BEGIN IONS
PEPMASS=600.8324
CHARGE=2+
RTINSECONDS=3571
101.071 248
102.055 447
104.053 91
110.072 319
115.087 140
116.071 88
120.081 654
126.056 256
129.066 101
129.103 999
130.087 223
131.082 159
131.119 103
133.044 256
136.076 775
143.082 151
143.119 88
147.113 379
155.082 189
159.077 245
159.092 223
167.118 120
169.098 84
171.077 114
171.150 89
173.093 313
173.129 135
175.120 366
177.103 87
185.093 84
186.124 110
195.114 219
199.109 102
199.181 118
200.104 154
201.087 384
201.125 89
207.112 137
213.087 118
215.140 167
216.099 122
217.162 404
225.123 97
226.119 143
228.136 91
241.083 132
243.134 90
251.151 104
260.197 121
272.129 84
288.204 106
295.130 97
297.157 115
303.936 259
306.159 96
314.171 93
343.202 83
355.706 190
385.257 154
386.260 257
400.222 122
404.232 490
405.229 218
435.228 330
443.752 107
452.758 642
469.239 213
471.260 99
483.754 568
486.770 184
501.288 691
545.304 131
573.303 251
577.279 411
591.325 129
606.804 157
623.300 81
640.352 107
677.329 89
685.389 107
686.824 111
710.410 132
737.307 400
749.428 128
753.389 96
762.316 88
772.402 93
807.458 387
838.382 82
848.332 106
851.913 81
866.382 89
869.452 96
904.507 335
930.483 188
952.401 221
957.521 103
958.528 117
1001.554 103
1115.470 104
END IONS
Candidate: GAAPPPPPPMIR (prob. 99%)
Modifications: none
Theoretical neutral mass: 1199.6485 Da
Mass error: +1.5 ppm
Explained intensity: 20%
Bond coverage: 7 of 11
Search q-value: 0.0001
Neutral mass: 1199.650 Da
Residues whose order the peaks leave open: G1-A2, P7-M10
Ion assignments: 101.071 is a2; 104.053 is imm(M); 129.066 is b2; 175.120 is y1; 200.104 is b3; 288.204 is y2; 297.157 is b4; 355.706 is y6^2; 404.232 is y7^2; 452.758 is y8^2; 501.288 is y9^2; 710.410 is y6; 807.458 is y7; 904.507 is y8

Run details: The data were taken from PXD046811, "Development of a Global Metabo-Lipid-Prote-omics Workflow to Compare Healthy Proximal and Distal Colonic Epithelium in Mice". The sample comes from Mus musculus. The sample: genotype: wild type; health: healthy. The protease used was trypsin. Mass spectrometer: Q Exactive HF-X. Fragmentation method: HCD.